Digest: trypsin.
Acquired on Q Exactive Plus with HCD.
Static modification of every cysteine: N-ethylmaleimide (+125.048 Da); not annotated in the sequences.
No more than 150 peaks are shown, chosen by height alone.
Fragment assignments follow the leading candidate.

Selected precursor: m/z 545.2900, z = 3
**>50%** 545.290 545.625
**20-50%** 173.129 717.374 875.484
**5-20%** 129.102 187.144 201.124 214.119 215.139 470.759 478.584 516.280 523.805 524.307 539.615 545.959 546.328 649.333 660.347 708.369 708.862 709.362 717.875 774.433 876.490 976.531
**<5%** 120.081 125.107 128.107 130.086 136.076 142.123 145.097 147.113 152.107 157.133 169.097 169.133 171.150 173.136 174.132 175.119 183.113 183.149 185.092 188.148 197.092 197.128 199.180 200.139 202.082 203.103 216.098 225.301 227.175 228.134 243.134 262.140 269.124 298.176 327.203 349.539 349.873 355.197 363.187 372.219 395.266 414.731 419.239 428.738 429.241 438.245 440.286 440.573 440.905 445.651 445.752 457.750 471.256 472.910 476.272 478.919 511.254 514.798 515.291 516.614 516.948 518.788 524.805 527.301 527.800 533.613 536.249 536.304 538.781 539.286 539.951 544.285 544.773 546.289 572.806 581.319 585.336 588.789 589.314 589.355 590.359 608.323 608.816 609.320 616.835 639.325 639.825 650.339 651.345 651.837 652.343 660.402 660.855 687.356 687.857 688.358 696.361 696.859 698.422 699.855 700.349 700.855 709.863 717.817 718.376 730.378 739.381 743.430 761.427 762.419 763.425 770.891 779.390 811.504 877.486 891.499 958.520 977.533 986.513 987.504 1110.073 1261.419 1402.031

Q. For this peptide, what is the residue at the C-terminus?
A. Arginine, i.e. R.

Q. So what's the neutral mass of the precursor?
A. From (m/z − 1.00728) × 3 we get 1632.848 Da.

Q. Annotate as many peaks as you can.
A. y1 at 175.119, y3 at 419.239, y6 at 743.430, y6++ at 372.219, y8++ at 523.805, y9++ at 581.319, y10++ at 616.835, y11++ at 660.347, y11+++ at 440.573, y12++ at 717.374, y12+++ at 478.584, y13+++ at 516.280, b2 at 201.124, b11++ at 608.323, b13++ at 730.378, y8-NH3++ at 515.291, y9-NH3++ at 572.806, y11-H2O++ at 651.345, y11-NH3++ at 651.837, y12-H2O++ at 708.369, y12-NH3++ at 708.862, b2-H2O at 183.113, a2 at 173.129, p-H2O+++ at 539.286, p-NH3+++ at 539.615, p+++ at 545.290, internal-PA at 169.097, internal-IN-CO at 200.139, internal-NS at 202.082, internal-IN at 228.134, imm. F at 120.081, a2 M+1 at 174.132, y11+++ M+1 at 440.905, y12+++ M+1 at 478.919, y13+++ M+1 at 516.614, y13+++ M+2 at 516.948, y8++ M+1 at 524.307, y8++ M+2 at 524.805, p-NH3+++ M+1 at 539.951, p+++ M+1 at 545.625, p+++ M+2 at 545.959, p+++ M+3 at 546.289, y11-NH3++ M+1 at 652.343, y11++ M+1 at 660.855, y12-NH3++ M+1 at 709.362, y12-NH3++ M+2 at 709.863, y12++ M+1 at 717.875, y12++ M+2 at 718.376

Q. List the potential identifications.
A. SINSADFRPARPFR
Chance of being right: 0.99
Probably mixed in: LTTNALLTDK/2 at m/z 545.31, with y1 at 147.113, b2 at 215.139, y2 at 262.140, y3 at 363.187, y4 at 476.272, y5 at 589.355, y7 at 774.433, y8 at 875.484, y9 at 976.531